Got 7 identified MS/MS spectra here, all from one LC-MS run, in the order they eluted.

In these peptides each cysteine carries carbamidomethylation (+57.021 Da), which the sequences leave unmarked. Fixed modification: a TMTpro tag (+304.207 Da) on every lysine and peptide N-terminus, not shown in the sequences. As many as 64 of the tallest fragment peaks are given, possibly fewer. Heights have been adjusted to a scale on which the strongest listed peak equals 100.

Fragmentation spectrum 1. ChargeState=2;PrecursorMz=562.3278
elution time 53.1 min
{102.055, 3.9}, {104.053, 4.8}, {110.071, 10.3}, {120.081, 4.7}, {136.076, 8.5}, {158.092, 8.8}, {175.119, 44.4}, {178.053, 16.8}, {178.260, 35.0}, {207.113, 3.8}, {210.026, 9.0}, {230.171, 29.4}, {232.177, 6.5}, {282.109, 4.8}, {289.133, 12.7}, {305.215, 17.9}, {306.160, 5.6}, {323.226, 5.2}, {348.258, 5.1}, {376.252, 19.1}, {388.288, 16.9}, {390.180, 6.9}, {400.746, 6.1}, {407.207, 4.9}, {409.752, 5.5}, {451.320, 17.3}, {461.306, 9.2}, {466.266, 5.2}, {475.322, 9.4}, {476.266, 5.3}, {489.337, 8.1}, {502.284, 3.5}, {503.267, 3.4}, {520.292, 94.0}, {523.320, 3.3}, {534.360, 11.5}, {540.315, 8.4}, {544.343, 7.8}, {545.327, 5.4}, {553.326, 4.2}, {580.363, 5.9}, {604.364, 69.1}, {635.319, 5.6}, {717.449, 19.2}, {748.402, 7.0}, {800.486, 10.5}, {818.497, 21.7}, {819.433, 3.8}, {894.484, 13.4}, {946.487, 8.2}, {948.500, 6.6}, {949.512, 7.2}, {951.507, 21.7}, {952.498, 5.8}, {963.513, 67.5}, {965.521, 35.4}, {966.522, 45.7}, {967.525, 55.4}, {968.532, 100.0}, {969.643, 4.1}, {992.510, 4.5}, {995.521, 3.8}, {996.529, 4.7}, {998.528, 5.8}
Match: ALDLTMR - 0.99
Chemical formula: C42[13C]7H87N11[15N]2O14S
Protein: Cytochrome b-c1 complex subunit 7 (Uqcrb, Q9D855)
Residues: 66-72
Protein's organism: Mus musculus
Order not shown by the fragments: none
Fragment ions:
{102.055, 3.9} "unassigned", {104.053, 4.8} "imm. M", {110.071, 10.3} "unassigned", {120.081, 4.7} "unassigned", {136.076, 8.5} "unassigned", {158.092, 8.8} "y1-NH3", {175.119, 44.4} "y1", {178.053, 16.8} "unassigned", {178.260, 35.0} "unassigned", {207.113, 3.8} "unassigned", {210.026, 9.0} "unassigned", {230.171, 29.4} "unassigned", {232.177, 6.5} "unassigned", {282.109, 4.8} "unassigned", {289.133, 12.7} "y2-NH3", {305.215, 17.9} "intact tag", {306.160, 5.6} "y2", {323.226, 5.2} "unassigned", {348.258, 5.1} "a1", {376.252, 19.1} "b1", {388.288, 16.9} "unassigned", {390.180, 6.9} "y3-NH3", {400.746, 6.1} "unassigned", {407.207, 4.9} "y3", {409.752, 5.5} "unassigned", {451.320, 17.3} "unassigned", {461.306, 9.2} "unassigned", {466.266, 5.2} "unassigned", {475.322, 9.4} "unassigned", {476.266, 5.3} "unassigned", {489.337, 8.1} "b2", {502.284, 3.5} "y4-H2O", {503.267, 3.4} "y4-NH3", {520.292, 94.0} "y4", {523.320, 3.3} "unassigned", {534.360, 11.5} "unassigned", {540.315, 8.4} "unassigned", {544.343, 7.8} "unassigned", {545.327, 5.4} "unassigned", {553.326, 4.2} "precursor-H2O 2+", {580.363, 5.9} "unassigned", {604.364, 69.1} "b3", {635.319, 5.6} "y5", {717.449, 19.2} "b4", {748.402, 7.0} "y6", {800.486, 10.5} "b5-H2O", {818.497, 21.7} "b5", {819.433, 3.8} "unassigned", {894.484, 13.4} "unassigned", {946.487, 8.2} "unassigned", {948.500, 6.6} "unassigned", {949.512, 7.2} "unassigned", {951.507, 21.7} "unassigned", {952.498, 5.8} "unassigned", {963.513, 67.5} "unassigned", {965.521, 35.4} "unassigned", {966.522, 45.7} "unassigned", {967.525, 55.4} "unassigned", {968.532, 100.0} "unassigned", {969.643, 4.1} "unassigned", {992.510, 4.5} "unassigned", {995.521, 3.8} "unassigned", {996.529, 4.7} "unassigned", {998.528, 5.8} "unassigned"

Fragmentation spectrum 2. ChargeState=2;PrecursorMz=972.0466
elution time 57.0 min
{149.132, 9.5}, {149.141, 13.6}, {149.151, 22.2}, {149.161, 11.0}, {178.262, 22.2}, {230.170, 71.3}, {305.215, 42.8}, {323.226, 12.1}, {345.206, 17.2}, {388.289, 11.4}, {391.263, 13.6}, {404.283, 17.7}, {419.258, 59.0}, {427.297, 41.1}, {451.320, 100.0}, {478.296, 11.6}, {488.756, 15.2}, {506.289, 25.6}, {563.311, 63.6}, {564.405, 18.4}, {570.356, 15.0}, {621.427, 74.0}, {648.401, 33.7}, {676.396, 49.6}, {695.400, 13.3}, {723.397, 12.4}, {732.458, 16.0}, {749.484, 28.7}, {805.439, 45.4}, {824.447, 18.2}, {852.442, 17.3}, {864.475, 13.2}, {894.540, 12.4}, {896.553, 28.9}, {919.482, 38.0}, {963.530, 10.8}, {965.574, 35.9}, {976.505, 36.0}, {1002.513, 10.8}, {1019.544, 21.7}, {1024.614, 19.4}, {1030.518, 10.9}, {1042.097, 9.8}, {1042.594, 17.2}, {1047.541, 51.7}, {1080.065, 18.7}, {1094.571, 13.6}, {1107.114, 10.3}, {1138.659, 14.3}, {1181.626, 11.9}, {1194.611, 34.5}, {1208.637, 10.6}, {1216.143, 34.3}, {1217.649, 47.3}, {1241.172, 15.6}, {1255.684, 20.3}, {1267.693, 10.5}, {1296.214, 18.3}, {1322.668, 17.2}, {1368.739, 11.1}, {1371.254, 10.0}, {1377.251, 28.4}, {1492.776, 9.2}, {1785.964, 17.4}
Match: NSGIENGAFQGLK - 0.99
Chemical formula: C73[13C]14H141N19[15N]4O26
Protein: Decorin (Dcn, P28654)
Residues: 183-195
Protein's organism: Mus musculus
Order not shown by the fragments: none
Fragment ions:
{149.132, 9.5} "unassigned", {149.141, 13.6} "unassigned", {149.151, 22.2} "unassigned", {149.161, 11.0} "unassigned", {178.262, 22.2} "unassigned", {230.170, 71.3} "unassigned", {305.215, 42.8} "intact tag", {323.226, 12.1} "unassigned", {345.206, 17.2} "unassigned", {388.289, 11.4} "unassigned", {391.263, 13.6} "a1", {404.283, 17.7} "unassigned", {419.258, 59.0} "b1", {427.297, 41.1} "unassigned", {451.320, 100.0} "y1", {478.296, 11.6} "a2", {488.756, 15.2} "unassigned", {506.289, 25.6} "b2", {563.311, 63.6} "b3", {564.405, 18.4} "y2", {570.356, 15.0} "unassigned", {621.427, 74.0} "y3", {648.401, 33.7} "a4", {676.396, 49.6} "b4", {695.400, 13.3} "unassigned", {723.397, 12.4} "unassigned", {732.458, 16.0} "y4-NH3", {749.484, 28.7} "y4", {805.439, 45.4} "b5", {824.447, 18.2} "unassigned", {852.442, 17.3} "unassigned", {864.475, 13.2} "unassigned", {894.540, 12.4} "unassigned", {896.553, 28.9} "y5", {919.482, 38.0} "b6", {963.530, 10.8} "precursor-NH3 2+", {965.574, 35.9} "unassigned", {976.505, 36.0} "b7", {1002.513, 10.8} "unassigned", {1019.544, 21.7} "a8", {1024.614, 19.4} "y7", {1030.518, 10.9} "b8-NH3", {1042.097, 9.8} "unassigned", {1042.594, 17.2} "unassigned", {1047.541, 51.7} "b8", {1080.065, 18.7} "unassigned", {1094.571, 13.6} "unassigned", {1107.114, 10.3} "unassigned", {1138.659, 14.3} "y8", {1181.626, 11.9} "unassigned", {1194.611, 34.5} "b9", {1208.637, 10.6} "unassigned", {1216.143, 34.3} "unassigned", {1217.649, 47.3} "unassigned", {1241.172, 15.6} "unassigned", {1255.684, 20.3} "unassigned", {1267.693, 10.5} "y9", {1296.214, 18.3} "unassigned", {1322.668, 17.2} "b10", {1368.739, 11.1} "unassigned", {1371.254, 10.0} "unassigned", {1377.251, 28.4} "unassigned", {1492.776, 9.2} "b12", {1785.964, 17.4} "unassigned"

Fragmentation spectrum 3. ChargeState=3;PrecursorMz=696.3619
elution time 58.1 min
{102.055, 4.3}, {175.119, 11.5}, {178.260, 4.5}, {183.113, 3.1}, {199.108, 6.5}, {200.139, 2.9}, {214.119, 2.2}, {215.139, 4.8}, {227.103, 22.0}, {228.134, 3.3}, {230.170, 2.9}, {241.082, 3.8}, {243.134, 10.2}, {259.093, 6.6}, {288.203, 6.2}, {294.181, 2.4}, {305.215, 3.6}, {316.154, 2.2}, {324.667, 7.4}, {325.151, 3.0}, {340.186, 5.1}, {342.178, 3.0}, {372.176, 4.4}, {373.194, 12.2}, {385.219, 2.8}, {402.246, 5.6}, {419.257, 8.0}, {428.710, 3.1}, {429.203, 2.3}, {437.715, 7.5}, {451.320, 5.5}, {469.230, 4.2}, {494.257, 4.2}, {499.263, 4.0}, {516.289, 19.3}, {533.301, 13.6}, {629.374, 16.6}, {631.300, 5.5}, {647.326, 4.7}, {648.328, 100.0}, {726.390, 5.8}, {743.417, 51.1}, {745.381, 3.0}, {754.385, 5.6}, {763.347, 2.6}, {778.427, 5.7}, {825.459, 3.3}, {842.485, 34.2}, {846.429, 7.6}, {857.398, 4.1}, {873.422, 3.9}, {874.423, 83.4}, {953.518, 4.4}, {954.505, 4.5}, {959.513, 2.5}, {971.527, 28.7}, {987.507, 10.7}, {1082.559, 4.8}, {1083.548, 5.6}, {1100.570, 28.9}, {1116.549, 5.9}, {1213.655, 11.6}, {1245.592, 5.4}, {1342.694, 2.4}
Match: NNDPELEEVNLNNIR - 0.99
Chemical formula: C81[13C]7H144N24[15N]2O32
Protein: Tropomodulin-1 (Tmod1, P49813)
Residues: 192-206
Protein's organism: Mus musculus
Order not shown by the fragments: none
Fragment ions:
{102.055, 4.3} "imm. E", {175.119, 11.5} "y1", {178.260, 4.5} "unassigned", {183.113, 3.1} "unassigned", {199.108, 6.5} "PE-CO internal", {200.139, 2.9} "NL-CO internal", {214.119, 2.2} "VN internal", {215.139, 4.8} "EL-CO internal", {227.103, 22.0} "PE internal", {228.134, 3.3} "NL internal", {230.170, 2.9} "unassigned", {241.082, 3.8} "EE-H2O internal", {243.134, 10.2} "EL internal", {259.093, 6.6} "EE internal", {288.203, 6.2} "y2", {294.181, 2.4} "unassigned", {305.215, 3.6} "intact tag", {316.154, 2.2} "unassigned", {324.667, 7.4} "unassigned", {325.151, 3.0} "unassigned", {340.186, 5.1} "PEL internal", {342.178, 3.0} "NLN internal", {372.176, 4.4} "ELE internal", {373.194, 12.2} "unassigned", {385.219, 2.8} "y3-NH3", {402.246, 5.6} "y3", {419.257, 8.0} "b1", {428.710, 3.1} "unassigned", {429.203, 2.3} "unassigned", {437.715, 7.5} "unassigned", {451.320, 5.5} "unassigned", {469.230, 4.2} "PELE internal", {494.257, 4.2} "unassigned", {499.263, 4.0} "y4-NH3", {516.289, 19.3} "y4", {533.301, 13.6} "b2", {629.374, 16.6} "y5", {631.300, 5.5} "b3-NH3", {647.326, 4.7} "unassigned", {648.328, 100.0} "b3", {726.390, 5.8} "y6-NH3", {743.417, 51.1} "y6", {745.381, 3.0} "b4", {754.385, 5.6} "unassigned", {763.347, 2.6} "unassigned", {778.427, 5.7} "unassigned", {825.459, 3.3} "y7-NH3", {842.485, 34.2} "y7", {846.429, 7.6} "a5", {857.398, 4.1} "b5-NH3", {873.422, 3.9} "unassigned", {874.423, 83.4} "b5", {953.518, 4.4} "y8-H2O", {954.505, 4.5} "y8-NH3", {959.513, 2.5} "a6", {971.527, 28.7} "y8", {987.507, 10.7} "b6", {1082.559, 4.8} "y9-H2O", {1083.548, 5.6} "y9-NH3", {1100.570, 28.9} "y9", {1116.549, 5.9} "b7", {1213.655, 11.6} "y10", {1245.592, 5.4} "b8", {1342.694, 2.4} "y11"

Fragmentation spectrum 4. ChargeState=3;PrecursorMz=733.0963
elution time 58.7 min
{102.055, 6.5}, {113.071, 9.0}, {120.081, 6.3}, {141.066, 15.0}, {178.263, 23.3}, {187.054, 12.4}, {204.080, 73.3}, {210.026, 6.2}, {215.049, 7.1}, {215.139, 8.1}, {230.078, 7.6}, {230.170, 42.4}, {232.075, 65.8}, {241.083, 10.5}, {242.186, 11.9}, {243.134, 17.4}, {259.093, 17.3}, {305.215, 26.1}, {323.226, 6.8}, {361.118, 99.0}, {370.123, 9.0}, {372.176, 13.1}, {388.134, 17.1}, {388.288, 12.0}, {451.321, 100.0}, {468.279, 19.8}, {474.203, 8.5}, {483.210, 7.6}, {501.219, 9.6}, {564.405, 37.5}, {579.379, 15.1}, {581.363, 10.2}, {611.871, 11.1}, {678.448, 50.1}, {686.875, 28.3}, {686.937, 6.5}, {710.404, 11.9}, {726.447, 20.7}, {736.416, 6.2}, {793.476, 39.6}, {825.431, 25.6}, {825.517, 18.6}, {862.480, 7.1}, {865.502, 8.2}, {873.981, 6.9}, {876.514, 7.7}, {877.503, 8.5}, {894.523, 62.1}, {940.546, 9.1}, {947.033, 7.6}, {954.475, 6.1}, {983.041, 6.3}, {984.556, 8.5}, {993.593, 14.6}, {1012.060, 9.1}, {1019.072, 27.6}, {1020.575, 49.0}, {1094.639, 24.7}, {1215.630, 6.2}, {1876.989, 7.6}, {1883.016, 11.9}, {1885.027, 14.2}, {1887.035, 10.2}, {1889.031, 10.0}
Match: YIEDKDVFQK - 0.99
Chemical formula: C83[13C]21H164N16[15N]6O28
Protein: Cullin-1 (Cul1, Q9WTX6)
Residues: 455-464
Protein's organism: Mus musculus
Order not shown by the fragments: none
Fragment ions:
{102.055, 6.5} "imm. E", {113.071, 9.0} "unassigned", {120.081, 6.3} "imm. F", {141.066, 15.0} "unassigned", {178.263, 23.3} "unassigned", {187.054, 12.4} "unassigned", {204.080, 73.3} "unassigned", {210.026, 6.2} "unassigned", {215.049, 7.1} "unassigned", {215.139, 8.1} "unassigned", {230.078, 7.6} "unassigned", {230.170, 42.4} "unassigned", {232.075, 65.8} "unassigned", {241.083, 10.5} "unassigned", {242.186, 11.9} "unassigned", {243.134, 17.4} "unassigned", {259.093, 17.3} "unassigned", {305.215, 26.1} "intact tag", {323.226, 6.8} "unassigned", {361.118, 99.0} "unassigned", {370.123, 9.0} "unassigned", {372.176, 13.1} "unassigned", {388.134, 17.1} "unassigned", {388.288, 12.0} "unassigned", {451.321, 100.0} "y1", {468.279, 19.8} "b1", {474.203, 8.5} "unassigned", {483.210, 7.6} "unassigned", {501.219, 9.6} "unassigned", {564.405, 37.5} "unassigned", {579.379, 15.1} "y2", {581.363, 10.2} "b2", {611.871, 11.1} "unassigned", {678.448, 50.1} "unassigned", {686.875, 28.3} "unassigned", {686.937, 6.5} "unassigned", {710.404, 11.9} "b3", {726.447, 20.7} "y3", {736.416, 6.2} "b7 2+", {793.476, 39.6} "unassigned", {825.431, 25.6} "b4", {825.517, 18.6} "y4", {862.480, 7.1} "unassigned", {865.502, 8.2} "y9 2+", {873.981, 6.9} "b9 2+", {876.514, 7.7} "unassigned", {877.503, 8.5} "unassigned", {894.523, 62.1} "unassigned", {940.546, 9.1} "y5", {947.033, 7.6} "unassigned", {954.475, 6.1} "unassigned", {983.041, 6.3} "unassigned", {984.556, 8.5} "unassigned", {993.593, 14.6} "unassigned", {1012.060, 9.1} "unassigned", {1019.072, 27.6} "unassigned", {1020.575, 49.0} "unassigned", {1094.639, 24.7} "unassigned", {1215.630, 6.2} "unassigned", {1876.989, 7.6} "unassigned", {1883.016, 11.9} "unassigned", {1885.027, 14.2} "unassigned", {1887.035, 10.2} "unassigned", {1889.031, 10.0} "unassigned"

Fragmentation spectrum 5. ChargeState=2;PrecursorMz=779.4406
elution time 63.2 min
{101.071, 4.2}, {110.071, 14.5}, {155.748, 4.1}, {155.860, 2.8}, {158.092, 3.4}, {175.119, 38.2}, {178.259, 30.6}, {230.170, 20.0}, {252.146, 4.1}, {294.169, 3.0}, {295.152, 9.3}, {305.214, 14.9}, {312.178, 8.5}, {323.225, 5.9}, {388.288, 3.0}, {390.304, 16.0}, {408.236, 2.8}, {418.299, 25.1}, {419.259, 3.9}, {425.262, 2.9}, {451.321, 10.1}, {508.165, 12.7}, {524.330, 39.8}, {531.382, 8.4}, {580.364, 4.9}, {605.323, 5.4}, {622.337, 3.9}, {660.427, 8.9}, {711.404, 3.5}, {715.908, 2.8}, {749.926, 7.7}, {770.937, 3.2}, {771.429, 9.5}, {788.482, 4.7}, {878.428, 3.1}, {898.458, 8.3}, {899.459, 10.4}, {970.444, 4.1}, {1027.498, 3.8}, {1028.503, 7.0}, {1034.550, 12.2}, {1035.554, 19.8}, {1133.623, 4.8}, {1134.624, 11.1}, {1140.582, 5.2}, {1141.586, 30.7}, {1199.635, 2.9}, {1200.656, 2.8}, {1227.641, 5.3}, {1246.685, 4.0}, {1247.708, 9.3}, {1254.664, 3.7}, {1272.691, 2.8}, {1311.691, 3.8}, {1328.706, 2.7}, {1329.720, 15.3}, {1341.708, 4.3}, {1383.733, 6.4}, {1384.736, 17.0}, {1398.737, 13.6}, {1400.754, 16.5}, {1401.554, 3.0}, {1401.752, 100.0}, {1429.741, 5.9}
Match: ILEQMDVIHR - 0.99
Chemical formula: C62[13C]7H117N17[15N]2O19S
Protein: Dipeptidase 1 (Dpep1, P31428)
Residues: 98-107
Protein's organism: Mus musculus
Order not shown by the fragments: M5-D6
Fragment ions:
{101.071, 4.2} "imm. Q", {110.071, 14.5} "imm. H", {155.748, 4.1} "unassigned", {155.860, 2.8} "unassigned", {158.092, 3.4} "y1-NH3", {175.119, 38.2} "y1", {178.259, 30.6} "unassigned", {230.170, 20.0} "unassigned", {252.146, 4.1} "unassigned", {294.169, 3.0} "y2-H2O", {295.152, 9.3} "y2-NH3", {305.214, 14.9} "intact tag", {312.178, 8.5} "y2", {323.225, 5.9} "unassigned", {388.288, 3.0} "unassigned", {390.304, 16.0} "a1", {408.236, 2.8} "y3-NH3", {418.299, 25.1} "b1", {419.259, 3.9} "unassigned", {425.262, 2.9} "y3", {451.321, 10.1} "unassigned", {508.165, 12.7} "unassigned", {524.330, 39.8} "y4", {531.382, 8.4} "b2", {580.364, 4.9} "unassigned", {605.323, 5.4} "unassigned", {622.337, 3.9} "unassigned", {660.427, 8.9} "b3", {711.404, 3.5} "unassigned", {715.908, 2.8} "unassigned", {749.926, 7.7} "unassigned", {770.937, 3.2} "unassigned", {771.429, 9.5} "unassigned", {788.482, 4.7} "b4", {878.428, 3.1} "unassigned", {898.458, 8.3} "y7", {899.459, 10.4} "unassigned", {970.444, 4.1} "unassigned", {1027.498, 3.8} "y8", {1028.503, 7.0} "unassigned", {1034.550, 12.2} "b6", {1035.554, 19.8} "unassigned", {1133.623, 4.8} "b7", {1134.624, 11.1} "unassigned", {1140.582, 5.2} "y9", {1141.586, 30.7} "unassigned", {1199.635, 2.9} "unassigned", {1200.656, 2.8} "unassigned", {1227.641, 5.3} "unassigned", {1246.685, 4.0} "unassigned", {1247.708, 9.3} "unassigned", {1254.664, 3.7} "unassigned", {1272.691, 2.8} "unassigned", {1311.691, 3.8} "unassigned", {1328.706, 2.7} "unassigned", {1329.720, 15.3} "unassigned", {1341.708, 4.3} "unassigned", {1383.733, 6.4} "unassigned", {1384.736, 17.0} "unassigned", {1398.737, 13.6} "unassigned", {1400.754, 16.5} "unassigned", {1401.554, 3.0} "unassigned", {1401.752, 100.0} "unassigned", {1429.741, 5.9} "unassigned"

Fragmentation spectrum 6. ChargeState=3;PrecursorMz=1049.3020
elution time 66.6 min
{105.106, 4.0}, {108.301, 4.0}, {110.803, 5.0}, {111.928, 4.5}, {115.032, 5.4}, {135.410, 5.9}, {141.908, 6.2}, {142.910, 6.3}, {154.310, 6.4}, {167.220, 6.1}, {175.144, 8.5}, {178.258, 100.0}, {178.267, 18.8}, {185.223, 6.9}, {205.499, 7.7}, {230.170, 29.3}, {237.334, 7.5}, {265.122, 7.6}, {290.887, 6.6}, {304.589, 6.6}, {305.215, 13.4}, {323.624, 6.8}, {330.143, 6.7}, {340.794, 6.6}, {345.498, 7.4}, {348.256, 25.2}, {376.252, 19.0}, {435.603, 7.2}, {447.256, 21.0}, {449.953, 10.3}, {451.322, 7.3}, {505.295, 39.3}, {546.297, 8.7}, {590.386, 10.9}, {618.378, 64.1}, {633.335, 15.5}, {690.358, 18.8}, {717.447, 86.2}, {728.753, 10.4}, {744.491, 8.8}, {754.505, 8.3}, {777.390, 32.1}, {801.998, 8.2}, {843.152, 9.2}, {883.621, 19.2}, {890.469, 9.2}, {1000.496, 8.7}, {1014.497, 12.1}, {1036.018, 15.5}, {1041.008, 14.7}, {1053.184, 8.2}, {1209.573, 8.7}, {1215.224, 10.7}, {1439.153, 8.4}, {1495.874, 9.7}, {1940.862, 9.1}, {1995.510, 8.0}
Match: AEIVPVTTTVLDDKGDKK - 0.90
Chemical formula: C116[13C]28H245N25[15N]8O42
Protein: 3-ketoacyl-CoA thiolase A, peroxisomal (Acaa1a, Q921H8)
Residues: 221-238
Protein's organism: Mus musculus
Order not shown by the fragments: P5-D12, K14-D16
Fragment ions:
{105.106, 4.0} "unassigned", {108.301, 4.0} "unassigned", {110.803, 5.0} "unassigned", {111.928, 4.5} "unassigned", {115.032, 5.4} "unassigned", {135.410, 5.9} "unassigned", {141.908, 6.2} "unassigned", {142.910, 6.3} "unassigned", {154.310, 6.4} "unassigned", {167.220, 6.1} "unassigned", {175.144, 8.5} "unassigned", {178.258, 100.0} "unassigned", {178.267, 18.8} "unassigned", {185.223, 6.9} "unassigned", {205.499, 7.7} "unassigned", {230.170, 29.3} "unassigned", {237.334, 7.5} "unassigned", {265.122, 7.6} "unassigned", {290.887, 6.6} "unassigned", {304.589, 6.6} "unassigned", {305.215, 13.4} "intact tag", {323.624, 6.8} "unassigned", {330.143, 6.7} "unassigned", {340.794, 6.6} "unassigned", {345.498, 7.4} "unassigned", {348.256, 25.2} "a1", {376.252, 19.0} "b1", {435.603, 7.2} "unassigned", {447.256, 21.0} "unassigned", {449.953, 10.3} "unassigned", {451.322, 7.3} "y1", {505.295, 39.3} "b2", {546.297, 8.7} "unassigned", {590.386, 10.9} "a3", {618.378, 64.1} "b3", {633.335, 15.5} "unassigned", {690.358, 18.8} "unassigned", {717.447, 86.2} "b4", {728.753, 10.4} "unassigned", {744.491, 8.8} "y5 2+", {754.505, 8.3} "unassigned", {777.390, 32.1} "unassigned", {801.998, 8.2} "y6 2+", {843.152, 9.2} "unassigned", {883.621, 19.2} "y2", {890.469, 9.2} "unassigned", {1000.496, 8.7} "unassigned", {1014.497, 12.1} "unassigned", {1036.018, 15.5} "unassigned", {1041.008, 14.7} "unassigned", {1053.184, 8.2} "unassigned", {1209.573, 8.7} "unassigned", {1215.224, 10.7} "y14 2+", {1439.153, 8.4} "unassigned", {1495.874, 9.7} "unassigned", {1940.862, 9.1} "unassigned", {1995.510, 8.0} "unassigned"

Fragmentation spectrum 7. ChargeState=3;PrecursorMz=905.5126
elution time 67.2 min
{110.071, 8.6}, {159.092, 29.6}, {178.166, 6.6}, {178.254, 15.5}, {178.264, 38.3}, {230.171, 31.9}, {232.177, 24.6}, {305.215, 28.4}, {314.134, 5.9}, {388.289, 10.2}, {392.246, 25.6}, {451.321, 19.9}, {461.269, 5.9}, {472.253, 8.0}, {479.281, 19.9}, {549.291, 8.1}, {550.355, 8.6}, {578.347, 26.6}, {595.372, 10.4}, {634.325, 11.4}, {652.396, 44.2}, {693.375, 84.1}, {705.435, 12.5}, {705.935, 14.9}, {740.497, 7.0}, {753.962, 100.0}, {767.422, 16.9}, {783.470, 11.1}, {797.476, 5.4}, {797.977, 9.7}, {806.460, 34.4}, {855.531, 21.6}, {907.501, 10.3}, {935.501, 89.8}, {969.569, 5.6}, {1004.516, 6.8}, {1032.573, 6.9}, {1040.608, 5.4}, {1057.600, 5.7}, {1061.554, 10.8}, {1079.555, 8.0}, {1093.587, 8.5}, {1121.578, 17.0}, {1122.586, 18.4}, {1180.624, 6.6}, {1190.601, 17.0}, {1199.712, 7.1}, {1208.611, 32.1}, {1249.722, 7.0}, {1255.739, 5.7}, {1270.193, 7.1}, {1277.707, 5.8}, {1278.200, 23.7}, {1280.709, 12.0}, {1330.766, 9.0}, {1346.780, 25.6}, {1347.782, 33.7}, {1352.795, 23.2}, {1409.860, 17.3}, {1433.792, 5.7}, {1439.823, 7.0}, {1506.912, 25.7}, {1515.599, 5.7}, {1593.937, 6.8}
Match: SSVDLEWSPPLKDGGSK - 0.99
Chemical formula: C103[13C]21H199N23[15N]6O37
Protein: Titin (Ttn, A2ASS6)
Residues: 18224-18240
Protein's organism: Mus musculus
Order not shown by the fragments: P10-K12, G15-S16
Fragment ions:
{110.071, 8.6} "unassigned", {159.092, 29.6} "imm. W", {178.166, 6.6} "unassigned", {178.254, 15.5} "unassigned", {178.264, 38.3} "unassigned", {230.171, 31.9} "unassigned", {232.177, 24.6} "unassigned", {305.215, 28.4} "intact tag", {314.134, 5.9} "unassigned", {388.289, 10.2} "unassigned", {392.246, 25.6} "b1", {451.321, 19.9} "y1", {461.269, 5.9} "b2-H2O", {472.253, 8.0} "unassigned", {479.281, 19.9} "b2", {549.291, 8.1} "unassigned", {550.355, 8.6} "a3", {578.347, 26.6} "b3", {595.372, 10.4} "y3", {634.325, 11.4} "unassigned", {652.396, 44.2} "y4", {693.375, 84.1} "b4", {705.435, 12.5} "y8 2+", {705.935, 14.9} "y8 2+ isotope", {740.497, 7.0} "PPLK internal", {753.962, 100.0} "y9 2+", {767.422, 16.9} "y5", {783.470, 11.1} "unassigned", {797.476, 5.4} "y10 2+", {797.977, 9.7} "y10 2+ isotope", {806.460, 34.4} "b5", {855.531, 21.6} "PPLKD internal", {907.501, 10.3} "a6", {935.501, 89.8} "b6", {969.569, 5.6} "unassigned", {1004.516, 6.8} "unassigned", {1032.573, 6.9} "unassigned", {1040.608, 5.4} "unassigned", {1057.600, 5.7} "unassigned", {1061.554, 10.8} "unassigned", {1079.555, 8.0} "unassigned", {1093.587, 8.5} "a7", {1121.578, 17.0} "b7", {1122.586, 18.4} "b7 isotope", {1180.624, 6.6} "a8", {1190.601, 17.0} "b8-H2O", {1199.712, 7.1} "unassigned", {1208.611, 32.1} "b8", {1249.722, 7.0} "unassigned", {1255.739, 5.7} "unassigned", {1270.193, 7.1} "unassigned", {1277.707, 5.8} "unassigned", {1278.200, 23.7} "unassigned", {1280.709, 12.0} "unassigned", {1330.766, 9.0} "unassigned", {1346.780, 25.6} "unassigned", {1347.782, 33.7} "unassigned", {1352.795, 23.2} "unassigned", {1409.860, 17.3} "y8", {1433.792, 5.7} "unassigned", {1439.823, 7.0} "unassigned", {1506.912, 25.7} "y9", {1515.599, 5.7} "unassigned", {1593.937, 6.8} "y10"

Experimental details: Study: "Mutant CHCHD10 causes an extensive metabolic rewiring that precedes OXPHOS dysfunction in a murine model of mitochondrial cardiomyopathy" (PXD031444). Biological source: Mus musculus. Conditions of this sample: material: heart. The digesting enzyme was trypsin. MS/MS on Orbitrap Fusion Lumos, fragmentation by HCD.